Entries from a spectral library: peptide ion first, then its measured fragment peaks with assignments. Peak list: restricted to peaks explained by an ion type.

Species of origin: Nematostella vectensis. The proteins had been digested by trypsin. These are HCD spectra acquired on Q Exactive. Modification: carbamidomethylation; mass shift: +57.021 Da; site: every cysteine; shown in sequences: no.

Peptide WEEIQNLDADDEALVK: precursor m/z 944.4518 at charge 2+
130.09;10 = y1-NH3 / 147.11;27 = y1 / 159.09;45 = imm W / 215.14;11 = internal EI-CO / 242.15;7 = internal IQ /
243.11;11 = internal QN / 243.13;6 = internal EI / 246.18;21 = y2 / 259.09;9 = internal EE / 288.13;25 = a2 /
316.13;54 = b2 / 359.27;7 = y3 / 430.30;12 = y4 / 445.17;100 = b3 / 558.25;21 = b4 /
559.35;10 = y5 / 656.82;6 = y12-H2O^2+ / 674.37;9 = y6 / 789.41;10 = y7 / 860.43;30 = y8 /
935.93;8 = prec-NH3^2+ / 975.47;58 = y9 / 1088.54;28 = y10 / 1202.59;47 = y11 / 1312.65;7 = y12-H2O /
1313.62;44 = y12-NH3 / 1330.65;25 = y12 / 1443.74;19 = y13
Estimated probability: 0.99

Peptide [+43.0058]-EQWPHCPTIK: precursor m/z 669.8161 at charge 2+
101.07;41 = imm Q / 102.06;7 = imm E / 110.07;4 = imm H / 129.10;18 = y1-H2O / 130.09;14 = y1-NH3 /
145.06;9 = a1 / 147.11;30 = y1 / 159.09;38 = imm W / 173.06;44 = b1 / 235.12;16 = internal PH /
260.20;9 = y2 / 273.12;6 = a2 / 284.09;6 = b2-NH3 / 301.11;74 = b2 / 378.20;15 = y6^2+ /
395.15;12 = internal PHC / 426.72;32 = y7^2+ / 458.30;30 = y4 / 487.19;9 = b3 / 511.25;3 = y8-NH3^2+ /
519.76;6 = y8^2+ / 520.26;7 = y8^2+ iso1 / 574.79;8 = y9-H2O^2+ / 593.25;4 = internal PHCPT / 618.33;19 = y5 /
660.81;4 = prec-H2O^2+ / 661.31;8 = prec-NH3^2+ / 755.39;14 = y6 / 852.44;100 = y7 / 1038.52;9 = y8
Estimated probability: 0.90